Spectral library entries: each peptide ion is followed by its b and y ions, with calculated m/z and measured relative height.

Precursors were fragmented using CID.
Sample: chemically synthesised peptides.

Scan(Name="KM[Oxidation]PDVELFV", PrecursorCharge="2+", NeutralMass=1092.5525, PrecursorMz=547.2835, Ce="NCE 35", ms2={265.155: (0.160, "y2"), 276.138: (0.010, "b2"), 378.239: (0.020, "y3"), 415.210: (0.140, "b7(2+)"), 488.744: (1.000, "b8(2+)"), 507.281: (0.030, "y4"), 587.286: (0.040, "b5"), 716.328: (0.050, "b6"), 818.429: (0.020, "y7"), 829.412: (0.430, "b7"), 976.481: (0.060, "b8")})

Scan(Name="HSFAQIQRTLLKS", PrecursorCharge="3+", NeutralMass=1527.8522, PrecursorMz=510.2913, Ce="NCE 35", ms2={225.098: (0.040, "b2"), 234.145: (0.040, "y2"), 342.677: (0.030, "b6(2+)"), 347.229: (0.010, "y3"), 372.167: (0.020, "b3"), 443.204: (0.030, "b4"), 460.313: (0.020, "y4"), 479.806: (0.030, "y8(2+)"), 484.757: (0.020, "b8(2+)"), 535.281: (0.100, "b9(2+)"), 543.835: (0.010, "y9(2+)"), 561.361: (0.010, "y5"), 571.262: (0.050, "b5"), 579.354: (0.020, "y10(2+)"), 591.823: (0.240, "b10(2+)"), 648.365: (1.000, "b11(2+)"), 652.888: (0.120, "y11(2+)"), 684.346: (0.010, "b6"), 696.404: (0.170, "y12(2+)"), 712.412: (0.100, "b12(2+)"), 845.520: (0.010, "y7"), 958.604: (0.010, "y8")})

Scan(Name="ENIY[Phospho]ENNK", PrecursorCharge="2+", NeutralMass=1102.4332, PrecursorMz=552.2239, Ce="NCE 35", ms2={244.093: (0.120, "b2"), 261.156: (0.060, "y2"), 357.177: (0.100, "b3"), 375.199: (0.210, "y3"), 430.681: (0.790, "y6(2+)"), 487.703: (0.090, "y7(2+)"), 504.241: (0.430, "y4"), 600.207: (0.010, "b4"), 729.249: (0.080, "b5"), 747.271: (1.000, "y5"), 843.292: (0.020, "b6"), 860.355: (0.190, "y6"), 957.335: (0.020, "b7"), 974.398: (0.010, "y7")})

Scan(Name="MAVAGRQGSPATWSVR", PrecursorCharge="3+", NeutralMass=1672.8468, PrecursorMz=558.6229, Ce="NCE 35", ms2={175.119: (0.050, "y1"), 203.085: (0.140, "b2"), 274.187: (0.020, "y2"), 302.153: (0.140, "b3"), 361.219: (0.040, "y3"), 373.190: (0.060, "b4"), 386.200: (0.020, "b8(2+)"), 408.722: (0.240, "y7(2+)"), 430.212: (0.200, "b5"), 452.238: (0.020, "y8(2+)"), 478.243: (0.020, "b10(2+)"), 513.761: (0.290, "b11(2+)"), 544.778: (0.020, "y10(2+)"), 547.299: (0.170, "y4"), 586.313: (0.020, "b6"), 622.828: (0.020, "y11(2+)"), 648.346: (0.130, "y5"), 651.339: (0.430, "y12(2+)"), 657.325: (0.030, "b13(2+)"), 686.858: (0.730, "y13(2+)"), 700.841: (0.010, "b14(2+)"), 714.372: (0.060, "b7"), 719.383: (0.040, "y6"), 736.392: (1.000, "y14(2+)"), 771.910: (0.330, "y15(2+)"), 816.436: (0.210, "y7"), 858.425: (0.190, "b9"), 903.468: (0.020, "y8")})

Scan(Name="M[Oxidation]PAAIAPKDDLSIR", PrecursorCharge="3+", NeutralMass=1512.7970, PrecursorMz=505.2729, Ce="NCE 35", ms2={175.119: (0.026, "y1"), 245.095: (0.128, "b2"), 316.133: (0.077, "b3"), 375.235: (0.154, "y3"), 387.170: (0.077, "b4"), 423.738: (0.179, "y7(2+)"), 456.236: (0.256, "b9(2+)"), 472.264: (0.718, "y8(2+)"), 488.319: (0.282, "y4"), 507.783: (0.128, "y9(2+)"), 513.750: (0.051, "b10(2+)"), 564.325: (0.231, "y10(2+)"), 571.291: (0.128, "b6"), 599.843: (0.385, "y11(2+)"), 603.346: (0.154, "y5"), 635.362: (1.000, "y12(2+)"), 683.888: (0.923, "y13(2+)"), 718.373: (0.359, "y6"), 846.468: (0.051, "y7"), 943.521: (0.051, "y8")})

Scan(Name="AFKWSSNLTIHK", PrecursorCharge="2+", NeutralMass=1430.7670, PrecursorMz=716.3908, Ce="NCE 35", ms2={219.113: (0.040, "b2"), 284.172: (0.080, "y2"), 347.208: (0.050, "b3"), 397.256: (0.040, "y3"), 498.303: (0.100, "y4"), 533.287: (0.240, "b4"), 543.291: (0.060, "y9(2+)"), 574.809: (0.020, "b10(2+)"), 607.338: (0.500, "y10(2+)"), 611.388: (0.050, "y5"), 620.319: (0.060, "b5"), 643.338: (0.270, "b11(2+)"), 680.872: (0.090, "y11(2+)"), 707.351: (1.000, "b6"), 725.430: (0.020, "y6"), 812.462: (0.100, "y7"), 821.394: (0.010, "b7"), 899.495: (0.430, "y8"), 934.478: (0.060, "b8"), 1035.526: (0.030, "b9"), 1085.574: (0.510, "y9"), 1148.610: (0.110, "b10"), 1213.669: (0.030, "y10"), 1285.669: (0.050, "b11")})

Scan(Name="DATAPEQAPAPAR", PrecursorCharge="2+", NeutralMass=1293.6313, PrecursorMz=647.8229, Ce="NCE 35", ms2={187.071: (0.010, "b2"), 288.119: (0.080, "b3"), 343.209: (0.150, "y3"), 359.156: (0.180, "b4"), 414.246: (0.030, "y4"), 456.209: (0.020, "b5"), 468.749: (0.420, "y9(2+)"), 504.267: (0.300, "y10(2+)"), 511.299: (0.330, "y5"), 554.791: (0.300, "y11(2+)"), 582.336: (0.140, "y6"), 585.251: (0.070, "b6"), 590.309: (0.070, "y12(2+)"), 710.394: (0.050, "y7"), 713.310: (0.070, "b7"), 784.347: (0.200, "b8"), 839.437: (0.030, "y8"), 881.400: (0.020, "b9"), 936.490: (1.000, "y9"), 952.437: (0.090, "b10"), 1007.527: (0.090, "y10"), 1120.527: (0.040, "b12")})

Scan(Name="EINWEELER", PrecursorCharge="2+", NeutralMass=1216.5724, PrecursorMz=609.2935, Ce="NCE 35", ms2={175.119: (0.040, "y1"), 243.134: (0.050, "b2"), 273.648: (0.010, "y4(2+)"), 304.162: (0.210, "y2"), 357.177: (0.050, "b3"), 417.246: (0.290, "y3"), 431.209: (0.050, "y6(2+)"), 488.230: (0.350, "y7(2+)"), 543.256: (0.080, "b4"), 544.772: (0.040, "y8(2+)"), 546.288: (0.470, "y4"), 672.299: (0.040, "b5"), 675.331: (1.000, "y5"), 801.341: (0.020, "b6"), 861.410: (0.350, "y6"), 914.425: (0.040, "b7"), 975.453: (0.410, "y7"), 1043.468: (0.040, "b8"), 1088.537: (0.040, "y8")})

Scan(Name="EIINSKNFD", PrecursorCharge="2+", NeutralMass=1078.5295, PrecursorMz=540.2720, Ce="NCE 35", ms2={243.134: (0.247, "b2"), 262.129: (0.041, "y4(2+)"), 281.113: (0.192, "y2"), 356.218: (0.096, "b3"), 362.667: (0.014, "y6(2+)"), 395.156: (0.055, "y3"), 400.219: (0.014, "b7(2+)"), 419.209: (0.521, "y7(2+)"), 470.261: (0.151, "b4"), 473.753: (0.397, "b8(2+)"), 475.751: (0.438, "y8(2+)"), 523.251: (0.575, "y4"), 557.293: (0.041, "b5"), 610.283: (0.438, "y5"), 685.388: (0.041, "b6"), 724.326: (1.000, "y6"), 799.431: (0.110, "b7"), 837.410: (0.507, "y7"), 946.499: (0.068, "b8"), 950.494: (0.068, "y8")})

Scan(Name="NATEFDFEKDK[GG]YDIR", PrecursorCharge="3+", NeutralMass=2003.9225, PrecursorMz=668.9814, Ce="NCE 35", ms2={287.135: (0.020, "b3"), 288.203: (0.400, "y2"), 403.230: (0.020, "y3"), 404.719: (0.020, "y5(2+)"), 416.178: (0.010, "b4"), 462.233: (0.010, "y6(2+)"), 526.280: (0.030, "y7(2+)"), 563.246: (0.020, "b5"), 566.293: (0.060, "y4"), 590.801: (0.030, "y8(2+)"), 720.326: (0.040, "b11(2+)"), 721.849: (0.090, "y10(2+)"), 795.383: (0.280, "y11(2+)"), 801.857: (0.020, "b12(2+)"), 808.431: (0.030, "y5"), 859.371: (0.290, "b13(2+)"), 859.905: (1.000, "y12(2+)"), 910.429: (0.750, "y13(2+)"), 923.458: (0.020, "y6"), 945.947: (0.050, "y14(2+)"), 954.384: (0.010, "b8")})

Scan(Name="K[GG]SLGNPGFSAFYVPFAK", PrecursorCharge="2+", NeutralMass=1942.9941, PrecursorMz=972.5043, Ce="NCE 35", ms2={330.177: (0.020, "b2"), 365.218: (0.030, "y3"), 443.261: (0.060, "b3"), 462.271: (0.580, "y4"), 500.283: (0.050, "b4"), 561.340: (0.110, "y5"), 614.326: (0.240, "b5"), 665.845: (0.030, "y12(2+)"), 711.378: (0.030, "b6"), 722.867: (0.010, "y13(2+)"), 724.403: (0.090, "y6"), 751.377: (0.010, "y14(2+)"), 768.400: (0.040, "b7"), 807.919: (0.050, "y15(2+)"), 851.435: (0.020, "y16(2+)"), 863.933: (0.010, "b15(2+)"), 871.471: (0.100, "y7"), 899.452: (0.040, "b16(2+)"), 915.468: (0.340, "b8"), 942.508: (0.090, "y8"), 1002.500: (0.040, "b9"), 1029.540: (0.180, "y9"), 1073.537: (0.050, "b10"), 1176.609: (0.050, "y10"), 1220.606: (0.080, "b11"), 1233.630: (0.060, "y11"), 1330.683: (1.000, "y12"), 1383.669: (0.100, "b12"), 1444.726: (0.080, "y13"), 1482.738: (0.600, "b13"), 1501.747: (0.150, "y14"), 1579.790: (0.010, "b14"), 1614.832: (0.080, "y15"), 1701.864: (0.020, "y16"), 1726.859: (0.020, "b15")})

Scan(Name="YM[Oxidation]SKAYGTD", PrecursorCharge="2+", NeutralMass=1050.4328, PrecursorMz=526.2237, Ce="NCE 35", ms2={235.092: (0.070, "y2"), 292.114: (0.060, "y3"), 311.106: (0.350, "b2"), 380.670: (0.010, "b6(2+)"), 398.138: (0.050, "b3"), 444.692: (0.040, "y8(2+)"), 455.177: (0.090, "y4"), 459.705: (0.240, "b8(2+)"), 526.214: (0.030, "y5"), 597.270: (0.070, "b5"), 654.309: (0.090, "y6"), 741.341: (1.000, "y7"), 760.333: (0.210, "b6"), 817.355: (0.100, "b7"), 888.377: (0.110, "y8"), 918.403: (0.100, "b8")})